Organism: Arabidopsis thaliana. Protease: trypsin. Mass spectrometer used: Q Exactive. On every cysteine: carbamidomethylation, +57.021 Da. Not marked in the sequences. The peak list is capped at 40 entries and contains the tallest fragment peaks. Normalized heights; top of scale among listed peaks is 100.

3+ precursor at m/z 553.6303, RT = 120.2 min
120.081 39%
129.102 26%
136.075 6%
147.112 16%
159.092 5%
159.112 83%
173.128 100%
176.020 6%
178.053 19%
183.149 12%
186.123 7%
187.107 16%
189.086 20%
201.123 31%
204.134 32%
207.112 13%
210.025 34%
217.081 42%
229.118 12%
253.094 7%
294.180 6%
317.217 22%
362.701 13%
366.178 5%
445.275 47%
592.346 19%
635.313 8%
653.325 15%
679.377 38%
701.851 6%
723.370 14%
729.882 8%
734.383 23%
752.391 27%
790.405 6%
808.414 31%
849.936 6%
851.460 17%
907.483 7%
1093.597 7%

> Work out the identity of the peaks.
y1 +K at 147.11 | y2 +G at 204.13 | y3 +L at 317.22 | y3^2 at 159.11 | y5 +GA at 445.28 | y6 +F at 592.35 | y7 +S at 679.38 | y8 +E at 808.41 | y9 +V at 907.48 | y14^2 at 729.88 | b2 +SL at 201.12 | b6 at 653.33 | b7 +V at 752.39 | b8 +V at 851.46 | y1-H2O at 129.10 | y2-H2O at 186.12 | y2-NH3 at 187.11 | y8-H2O at 790.41 | b6-H2O at 635.31 | b7-H2O at 734.38 | a2 at 173.13 | internal ES-CO at 189.09 | internal ES at 217.08 | internal ID at 229.12 | internal DH at 253.09 | internal IDH at 366.18 | imm F at 120.08

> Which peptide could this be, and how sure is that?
{"SLIDHSVVESFGALGK": 0.99}

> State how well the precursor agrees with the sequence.
The expected m/z is 553.6298, making the error +0.9 ppm.

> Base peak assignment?
m/z 173.128 is a2: the first 2 residues (SL), charge 1+, minus CO.